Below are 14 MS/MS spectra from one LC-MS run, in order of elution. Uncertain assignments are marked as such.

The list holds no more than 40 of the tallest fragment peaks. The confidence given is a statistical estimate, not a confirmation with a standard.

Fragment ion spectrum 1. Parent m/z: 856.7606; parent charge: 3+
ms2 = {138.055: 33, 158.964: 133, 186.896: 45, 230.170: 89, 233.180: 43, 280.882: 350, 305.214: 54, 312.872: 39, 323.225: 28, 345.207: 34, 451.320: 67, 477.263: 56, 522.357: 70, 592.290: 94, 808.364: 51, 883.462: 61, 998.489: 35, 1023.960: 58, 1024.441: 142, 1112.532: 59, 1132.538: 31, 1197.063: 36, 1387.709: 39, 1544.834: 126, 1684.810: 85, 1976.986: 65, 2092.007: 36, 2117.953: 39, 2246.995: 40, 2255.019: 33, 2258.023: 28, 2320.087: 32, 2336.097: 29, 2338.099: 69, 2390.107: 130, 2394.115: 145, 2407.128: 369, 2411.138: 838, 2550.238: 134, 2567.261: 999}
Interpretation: [+304.2071]-GDDSETDK[+304.2071]NN[+0.9840]C[+57.0215]SNAK[+304.2071]
Posterior probability: 95%
Identified fragments: 305.214: whole tag; 451.320: y1; 477.263: b2; 522.357: y2; 592.290: b3; 808.364: b5; 883.462: y5; 998.489: y6; 1023.960: b13++; 1024.441: b7; 1112.532: y7; 1544.834: y8; 1976.986: y12; 2092.007: y13; 2117.953: b14

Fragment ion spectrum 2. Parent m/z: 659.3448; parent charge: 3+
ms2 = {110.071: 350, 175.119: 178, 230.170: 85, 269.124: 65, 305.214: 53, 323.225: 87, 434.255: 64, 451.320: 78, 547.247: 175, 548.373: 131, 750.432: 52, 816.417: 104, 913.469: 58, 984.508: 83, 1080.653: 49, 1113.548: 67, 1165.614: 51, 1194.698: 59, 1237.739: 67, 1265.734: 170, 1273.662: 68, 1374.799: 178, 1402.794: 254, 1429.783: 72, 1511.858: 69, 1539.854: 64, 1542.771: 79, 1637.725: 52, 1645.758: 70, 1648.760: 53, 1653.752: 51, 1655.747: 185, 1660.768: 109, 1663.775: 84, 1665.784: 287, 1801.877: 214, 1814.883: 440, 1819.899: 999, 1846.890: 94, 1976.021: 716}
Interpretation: [+304.2071]-EFTEAK[+304.2071]DENER
Posterior probability: 55%
Not ruled out: another sequence or form (prob. 45%)
Identified fragments: 175.119: y1; 305.214: whole tag; 434.255: b1; 547.247: y4; 1165.614: y7; 1429.783: b7; 1542.771: y10; 1976.021: precursor

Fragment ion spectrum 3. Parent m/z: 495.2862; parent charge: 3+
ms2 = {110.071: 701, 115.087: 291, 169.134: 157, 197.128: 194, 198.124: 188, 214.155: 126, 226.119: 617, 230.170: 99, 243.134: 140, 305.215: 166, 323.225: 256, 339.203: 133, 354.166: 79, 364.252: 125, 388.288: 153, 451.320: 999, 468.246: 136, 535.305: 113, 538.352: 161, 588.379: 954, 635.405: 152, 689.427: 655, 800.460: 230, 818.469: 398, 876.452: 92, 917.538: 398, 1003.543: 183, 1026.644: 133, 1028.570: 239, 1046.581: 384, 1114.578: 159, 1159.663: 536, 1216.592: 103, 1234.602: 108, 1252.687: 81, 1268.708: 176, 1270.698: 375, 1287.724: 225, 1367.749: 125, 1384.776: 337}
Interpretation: VPQIEVETHK[+304.2071]
Posterior probability: 99%
Identified fragments: 110.071: imm. H; 169.134: a2; 197.128: b2; 198.124: int. PQ-CO; 226.119: int. PQ; 243.134: int. IE; 305.215: whole tag; 339.203: int. PQI; 451.320: y1; 468.246: int. PQIE; 588.379: y2; 689.427: y3; 800.460: y4-H2O; 818.469: y4; 917.538: y5; 1028.570: y6-H2O; 1046.581: y6; 1159.663: y7; 1270.698: y8-NH3; 1287.724: y8; 1367.749: y9-NH3; 1384.776: y9

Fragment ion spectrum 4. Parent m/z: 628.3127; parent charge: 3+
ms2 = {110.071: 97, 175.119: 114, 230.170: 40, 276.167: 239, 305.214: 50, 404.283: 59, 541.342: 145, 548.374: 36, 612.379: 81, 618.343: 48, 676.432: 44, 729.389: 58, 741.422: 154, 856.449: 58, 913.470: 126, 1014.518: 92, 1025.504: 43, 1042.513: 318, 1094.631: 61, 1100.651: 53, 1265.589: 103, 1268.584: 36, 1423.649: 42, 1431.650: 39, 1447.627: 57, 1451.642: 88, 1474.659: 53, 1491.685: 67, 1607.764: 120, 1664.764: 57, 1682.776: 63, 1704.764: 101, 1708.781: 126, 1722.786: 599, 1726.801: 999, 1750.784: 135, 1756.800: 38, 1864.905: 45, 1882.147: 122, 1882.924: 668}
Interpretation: [+304.2071]-SPEFTHENPLETR plus a sodium ion in place of a proton (+21.982 Da), site not determined
Posterior probability: 90%
Identified fragments: 110.071: imm. H; 175.119: y1; 276.167: y2; 305.214: whole tag; 618.343: b3; 729.389: y6; 1265.589: y10; 1268.584: b8; 1474.659: y12-NH3; 1491.685: y12; 1607.764: b11; 1882.924: precursor

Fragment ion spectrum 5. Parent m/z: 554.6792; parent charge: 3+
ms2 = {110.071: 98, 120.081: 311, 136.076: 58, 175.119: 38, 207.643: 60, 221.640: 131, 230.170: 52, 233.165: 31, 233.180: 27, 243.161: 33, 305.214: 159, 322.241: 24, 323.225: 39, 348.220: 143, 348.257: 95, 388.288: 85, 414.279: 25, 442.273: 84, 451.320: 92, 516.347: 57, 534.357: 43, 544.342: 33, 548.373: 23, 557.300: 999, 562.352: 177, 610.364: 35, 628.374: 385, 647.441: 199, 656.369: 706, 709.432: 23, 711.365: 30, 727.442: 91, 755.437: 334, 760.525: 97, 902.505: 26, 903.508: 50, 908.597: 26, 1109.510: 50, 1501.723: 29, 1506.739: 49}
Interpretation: [+304.2071]-HDVVFLIT[-18.0106]K[+304.2071]
Posterior probability: 90%
Identified fragments: 110.071: imm. H; 120.081: imm. F; 221.640: b1++; 305.214: whole tag; 414.279: a1; 442.273: b1; 451.320: y1; 516.347: y2-H2O; 534.357: y2; 557.300: b2; 628.374: a3; 647.441: y3; 656.369: b3; 727.442: a4; 755.437: b4; 760.525: y4; 902.505: b5

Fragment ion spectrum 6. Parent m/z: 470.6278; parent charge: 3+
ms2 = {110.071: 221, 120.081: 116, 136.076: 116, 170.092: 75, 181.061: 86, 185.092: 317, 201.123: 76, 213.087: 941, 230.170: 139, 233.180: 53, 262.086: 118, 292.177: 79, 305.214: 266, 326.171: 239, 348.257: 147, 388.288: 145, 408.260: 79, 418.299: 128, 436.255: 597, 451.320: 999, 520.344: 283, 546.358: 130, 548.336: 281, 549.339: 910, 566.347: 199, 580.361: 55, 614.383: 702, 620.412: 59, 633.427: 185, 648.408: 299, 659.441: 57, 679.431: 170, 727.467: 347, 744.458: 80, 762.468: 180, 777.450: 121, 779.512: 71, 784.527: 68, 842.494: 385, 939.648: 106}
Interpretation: [+304.2071]-MLVELS[-18.0106]K[+304.2071]
Posterior probability: 90%
Identified fragments: 305.214: whole tag; 408.260: a1; 436.255: b1; 451.320: y1; 520.344: y2; 549.339: b2; 620.412: a3; 633.427: y3; 648.408: b3; 744.458: y4-H2O; 762.468: y4; 777.450: b4

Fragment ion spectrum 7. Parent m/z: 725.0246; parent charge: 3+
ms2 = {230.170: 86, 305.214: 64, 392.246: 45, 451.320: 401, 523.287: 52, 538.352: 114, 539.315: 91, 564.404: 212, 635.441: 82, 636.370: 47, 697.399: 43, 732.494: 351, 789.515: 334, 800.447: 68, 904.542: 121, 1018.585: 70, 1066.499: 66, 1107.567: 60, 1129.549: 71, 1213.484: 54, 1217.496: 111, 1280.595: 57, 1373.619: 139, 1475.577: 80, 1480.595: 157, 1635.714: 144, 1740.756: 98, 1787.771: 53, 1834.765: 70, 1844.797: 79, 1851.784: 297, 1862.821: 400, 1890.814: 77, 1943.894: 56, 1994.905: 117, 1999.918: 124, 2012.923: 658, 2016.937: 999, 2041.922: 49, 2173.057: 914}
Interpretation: [+304.2071]-SMIQEVDEDFDSK[+304.2071], carrying a sodium ion in place of a proton (+21.982 Da) at an undetermined site
Posterior probability: 90%
Identified fragments: 305.214: whole tag; 392.246: b1; 451.320: y1; 523.287: b2; 538.352: y2; 636.370: b3; 800.447: y4; 1066.499: y6; 1107.567: b7; 1280.595: y8; 1373.619: b9; 1635.714: b11; 2173.057: precursor

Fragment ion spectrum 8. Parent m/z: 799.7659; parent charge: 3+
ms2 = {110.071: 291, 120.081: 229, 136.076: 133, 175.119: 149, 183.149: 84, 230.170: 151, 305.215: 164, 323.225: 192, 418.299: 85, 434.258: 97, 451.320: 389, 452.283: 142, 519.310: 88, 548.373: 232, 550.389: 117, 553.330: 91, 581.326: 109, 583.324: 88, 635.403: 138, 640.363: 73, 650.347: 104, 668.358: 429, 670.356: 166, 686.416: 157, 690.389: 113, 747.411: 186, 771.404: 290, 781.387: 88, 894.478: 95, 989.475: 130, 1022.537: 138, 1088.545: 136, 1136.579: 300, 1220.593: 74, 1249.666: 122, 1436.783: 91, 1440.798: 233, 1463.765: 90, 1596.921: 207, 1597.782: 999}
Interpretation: [+304.2071]-VDPDEEVQGEVC[+57.0215]LAVK[+304.2071] as its M+2 isotope
Posterior probability: 75%
Not ruled out: another sequence or form (prob. 25%)
Identified fragments: 305.215: whole tag; 451.320: y1; 519.310: b2; 550.389: y2; 989.475: b6; 1088.545: b7

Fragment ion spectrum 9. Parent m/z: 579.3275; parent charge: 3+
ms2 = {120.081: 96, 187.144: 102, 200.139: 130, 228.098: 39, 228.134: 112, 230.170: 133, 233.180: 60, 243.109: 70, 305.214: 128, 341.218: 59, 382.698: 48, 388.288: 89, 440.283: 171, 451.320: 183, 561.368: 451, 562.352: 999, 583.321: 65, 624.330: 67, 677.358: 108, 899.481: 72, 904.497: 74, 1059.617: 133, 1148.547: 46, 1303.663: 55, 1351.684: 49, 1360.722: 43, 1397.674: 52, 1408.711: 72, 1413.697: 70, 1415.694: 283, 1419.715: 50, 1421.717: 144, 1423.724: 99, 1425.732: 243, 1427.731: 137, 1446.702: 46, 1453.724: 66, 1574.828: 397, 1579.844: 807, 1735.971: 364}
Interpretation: no confident match

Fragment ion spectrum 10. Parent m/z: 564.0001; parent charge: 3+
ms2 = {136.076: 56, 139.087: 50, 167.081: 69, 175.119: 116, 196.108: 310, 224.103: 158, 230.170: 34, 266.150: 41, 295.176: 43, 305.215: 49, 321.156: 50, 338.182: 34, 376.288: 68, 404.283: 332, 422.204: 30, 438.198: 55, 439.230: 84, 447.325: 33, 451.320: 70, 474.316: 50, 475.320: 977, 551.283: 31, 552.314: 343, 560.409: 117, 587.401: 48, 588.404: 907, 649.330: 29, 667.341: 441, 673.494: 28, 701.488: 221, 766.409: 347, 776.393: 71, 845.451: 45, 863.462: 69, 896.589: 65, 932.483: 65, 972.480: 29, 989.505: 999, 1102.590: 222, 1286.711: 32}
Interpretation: [+304.2071]-VALIGS[-18.0106]PVDLTYR
Posterior probability: 90%
Identified fragments: 136.076: imm. Y; 139.087: int. S[-18.0106]P-CO; 167.081: int. S[-18.0106]P; 175.119: y1; 224.103: int. GS[-18.0106]P; 266.150: int. S[-18.0106]PV; 305.215: whole tag; 321.156: y2-NH3; 338.182: y2; 376.288: a1; 404.283: b1; 422.204: y3-NH3; 439.230: y3; 447.325: a2; 475.320: b2; 552.314: y4; 560.409: a3; 588.404: b3; 649.330: y5-H2O; 667.341: y5; 673.494: a4; 701.488: b4; 766.409: y6; 845.451: y7-H2O; 863.462: y7; 932.483: y8; 972.480: y9-NH3; 989.505: y9; 1102.590: y10; 1286.711: y12

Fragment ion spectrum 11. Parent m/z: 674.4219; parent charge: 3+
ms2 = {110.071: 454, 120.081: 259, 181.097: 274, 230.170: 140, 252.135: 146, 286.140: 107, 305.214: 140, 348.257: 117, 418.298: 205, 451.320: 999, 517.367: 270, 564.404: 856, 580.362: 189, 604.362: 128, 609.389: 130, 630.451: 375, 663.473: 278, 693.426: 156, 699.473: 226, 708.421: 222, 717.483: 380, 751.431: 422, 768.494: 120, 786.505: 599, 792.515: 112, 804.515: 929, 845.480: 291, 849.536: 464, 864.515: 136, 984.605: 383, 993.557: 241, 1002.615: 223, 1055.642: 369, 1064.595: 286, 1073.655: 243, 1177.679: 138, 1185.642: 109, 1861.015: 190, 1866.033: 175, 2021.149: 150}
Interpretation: [+304.2071]-IVLSSPTAVGEVLK[+304.2071]
Posterior probability: 99%
Identified fragments: 286.140: int. SPT; 305.214: whole tag; 418.298: b1; 451.320: y1; 517.367: b2; 564.404: y2; 630.451: b3; 663.473: y3; 699.473: b4-H2O; 717.483: b4; 786.505: b5-H2O; 792.515: y4; 804.515: b5; 849.536: y5; 984.605: b7-H2O; 1002.615: b7; 1055.642: b8-H2O; 1073.655: b8

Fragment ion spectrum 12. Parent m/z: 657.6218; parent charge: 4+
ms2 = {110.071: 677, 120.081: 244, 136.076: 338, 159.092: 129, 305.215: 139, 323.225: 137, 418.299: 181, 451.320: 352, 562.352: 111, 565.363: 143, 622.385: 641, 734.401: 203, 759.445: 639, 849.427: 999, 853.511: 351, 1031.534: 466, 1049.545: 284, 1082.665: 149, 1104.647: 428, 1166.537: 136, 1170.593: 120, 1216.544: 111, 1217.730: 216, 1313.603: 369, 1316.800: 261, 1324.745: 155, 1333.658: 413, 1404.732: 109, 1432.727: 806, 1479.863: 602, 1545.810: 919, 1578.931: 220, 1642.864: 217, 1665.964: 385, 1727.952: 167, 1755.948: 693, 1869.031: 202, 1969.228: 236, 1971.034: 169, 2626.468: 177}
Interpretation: not identified

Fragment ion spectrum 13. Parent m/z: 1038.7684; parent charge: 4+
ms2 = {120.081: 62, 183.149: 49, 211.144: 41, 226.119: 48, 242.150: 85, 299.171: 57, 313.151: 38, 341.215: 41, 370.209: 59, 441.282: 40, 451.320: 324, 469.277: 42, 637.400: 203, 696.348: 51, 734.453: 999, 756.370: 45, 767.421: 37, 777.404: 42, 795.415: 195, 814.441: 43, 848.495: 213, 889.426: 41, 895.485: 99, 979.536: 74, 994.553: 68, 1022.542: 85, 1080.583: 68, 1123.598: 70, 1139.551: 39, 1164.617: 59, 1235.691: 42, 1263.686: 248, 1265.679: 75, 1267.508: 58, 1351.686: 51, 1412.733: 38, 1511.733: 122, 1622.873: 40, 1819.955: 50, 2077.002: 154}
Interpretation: LQGAVPFVHTNVPQSMLSFDC[+57.0215]SNPLFGQTMNPWK[+304.2071]
Posterior probability: 90%
Identified fragments: 120.081: imm. F; 183.149: int. PL-CO; 211.144: int. PL; 226.119: int. PQ; 242.150: b2; 299.171: b3; 313.151: int. PQS; 370.209: b4; 441.282: a5; 451.320: y1; 469.277: b5; 637.400: y2; 696.348: int. PFVHTN; 734.453: y3; 848.495: y4; 979.536: y5; 1080.583: y6; 1164.617: b11; 1235.691: a12; 1263.686: b12; 1412.733: y9; 1622.873: y11; 1819.955: b17

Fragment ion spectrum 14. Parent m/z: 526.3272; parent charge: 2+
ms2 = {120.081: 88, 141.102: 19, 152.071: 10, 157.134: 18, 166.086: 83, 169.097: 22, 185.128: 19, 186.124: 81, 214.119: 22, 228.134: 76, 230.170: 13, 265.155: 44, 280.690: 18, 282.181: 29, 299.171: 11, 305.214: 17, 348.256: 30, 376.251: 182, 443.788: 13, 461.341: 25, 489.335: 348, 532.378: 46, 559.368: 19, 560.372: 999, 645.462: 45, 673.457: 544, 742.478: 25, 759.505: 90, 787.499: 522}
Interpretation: [+304.2071]-ALALNVF
Posterior probability: 99%
Identified fragments: 120.081: imm. F; 157.134: int. LA-CO; 166.086: y1; 185.128: int. LA; 186.124: int. NV-CO; 214.119: int. NV; 228.134: int. LN; 265.155: y2; 299.171: int. ALN; 305.214: whole tag; 348.256: a1; 376.251: b1; 461.341: a2; 489.335: b2; 532.378: a3; 560.372: b3; 645.462: a4; 673.457: b4; 759.505: a5; 787.499: b5

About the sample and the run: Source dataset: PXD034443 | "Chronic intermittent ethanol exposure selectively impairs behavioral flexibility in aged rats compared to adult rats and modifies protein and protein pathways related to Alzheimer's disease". Organism: Rattus norvegicus. Experimental condition: material: hippocampus; time: young adult (8 weeks old at start); tmt mix: ethanol gavage and water gavage rats; fraction: 14. Digestion: trypsin. Spectra from Q Exactive HF.